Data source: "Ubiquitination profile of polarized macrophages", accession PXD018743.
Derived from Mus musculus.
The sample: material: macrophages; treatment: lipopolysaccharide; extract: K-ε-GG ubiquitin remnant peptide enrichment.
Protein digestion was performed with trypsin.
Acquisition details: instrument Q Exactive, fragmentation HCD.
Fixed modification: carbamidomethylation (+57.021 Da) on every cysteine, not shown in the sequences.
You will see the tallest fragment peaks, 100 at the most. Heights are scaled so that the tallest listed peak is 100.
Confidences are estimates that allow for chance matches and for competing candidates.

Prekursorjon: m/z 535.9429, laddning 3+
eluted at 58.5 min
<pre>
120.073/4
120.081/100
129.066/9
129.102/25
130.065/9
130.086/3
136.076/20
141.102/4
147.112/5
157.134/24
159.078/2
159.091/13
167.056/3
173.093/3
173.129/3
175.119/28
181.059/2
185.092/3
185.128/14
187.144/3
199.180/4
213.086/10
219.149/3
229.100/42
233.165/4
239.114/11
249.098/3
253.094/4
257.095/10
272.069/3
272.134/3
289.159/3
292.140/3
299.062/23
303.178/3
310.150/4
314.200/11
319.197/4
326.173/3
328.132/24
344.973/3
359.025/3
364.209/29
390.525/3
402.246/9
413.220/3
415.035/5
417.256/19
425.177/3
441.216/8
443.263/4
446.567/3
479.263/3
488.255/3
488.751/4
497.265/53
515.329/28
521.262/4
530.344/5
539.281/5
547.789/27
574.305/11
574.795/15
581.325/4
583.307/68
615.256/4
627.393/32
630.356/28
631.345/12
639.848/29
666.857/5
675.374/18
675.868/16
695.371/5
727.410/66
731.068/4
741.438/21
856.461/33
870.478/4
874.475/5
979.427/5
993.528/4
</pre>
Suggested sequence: ECTK[GG]VFPDLLNR
Certainty: probable
Modified residues: a diglycine remnant of ubiquitin on K4; Calculated mass: 1604.7981 Da; Precursor error: +5.5 ppm; Matched intensity: 33%; Backbone bonds with an ion: 7 of 11; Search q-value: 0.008; Protein's organism: Mus musculus; Neutral mass: 1604.807 Da
Ions assigned:
| m/z | ion |
|---|---|
| 120.081 | imm(F) |
| 175.119 | y1+ |
| 272.069 | b2-H2O+ |
| 272.134 | y2-NH3+ |
| 289.159 | y2+ |
| 326.173 | int. PDL |
| 364.209 | y6++ |
| 402.246 | y3+ |
| 443.263 | int. TK[GG]V |
| 515.329 | y4+ |
| 615.256 | b4-H2O+ |
| 630.356 | y5+ |
| 727.410 | y6+ |
| 856.461 | y7-H2O+ |
| 874.475 | y7+ |